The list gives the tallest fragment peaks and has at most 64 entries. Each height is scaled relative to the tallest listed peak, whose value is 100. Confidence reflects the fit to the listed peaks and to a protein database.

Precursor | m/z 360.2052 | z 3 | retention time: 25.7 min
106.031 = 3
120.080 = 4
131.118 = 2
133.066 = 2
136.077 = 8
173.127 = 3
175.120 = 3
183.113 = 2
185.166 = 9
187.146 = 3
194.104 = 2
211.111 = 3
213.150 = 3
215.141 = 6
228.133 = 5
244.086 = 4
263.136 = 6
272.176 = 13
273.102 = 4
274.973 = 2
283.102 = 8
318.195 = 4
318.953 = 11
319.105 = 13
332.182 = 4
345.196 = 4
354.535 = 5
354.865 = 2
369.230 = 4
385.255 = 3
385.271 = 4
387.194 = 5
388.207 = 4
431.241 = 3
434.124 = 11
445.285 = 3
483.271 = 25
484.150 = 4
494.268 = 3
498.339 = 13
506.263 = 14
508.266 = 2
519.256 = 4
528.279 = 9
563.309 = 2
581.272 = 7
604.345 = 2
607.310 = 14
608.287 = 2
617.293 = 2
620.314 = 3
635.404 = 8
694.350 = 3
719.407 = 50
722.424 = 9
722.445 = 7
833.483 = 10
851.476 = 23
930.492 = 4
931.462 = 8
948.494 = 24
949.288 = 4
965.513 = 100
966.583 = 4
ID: LNESHLLPR
Match confidence: firm
Calculated monoisotopic mass: 1077.5931 Da; Mass error: +0.6 ppm; Explained intensity: 45%; Neutral mass: 1077.594 Da; Stretches of unproven order: none
Annotated peaks: {"175.120": "y_1", "211.111": "b_2-17", "228.133": "b_2", "272.176": "y_2", "354.535": "precursor-17^3", "385.255": "y_3", "483.271": "y_8^2", "498.339": "y_4", "581.272": "b_5", "635.404": "y_5", "694.350": "b_6", "722.424": "y_6", "851.476": "y_7", "948.494": "y_8-17", "965.513": "y_8"}

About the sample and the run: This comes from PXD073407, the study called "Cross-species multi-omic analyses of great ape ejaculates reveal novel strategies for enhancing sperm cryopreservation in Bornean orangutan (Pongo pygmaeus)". The study's record names Pan troglodytes and Pongo pygmaeus. Enzyme used for proteolysis: trypsin. Source instrument: Orbitrap Fusion.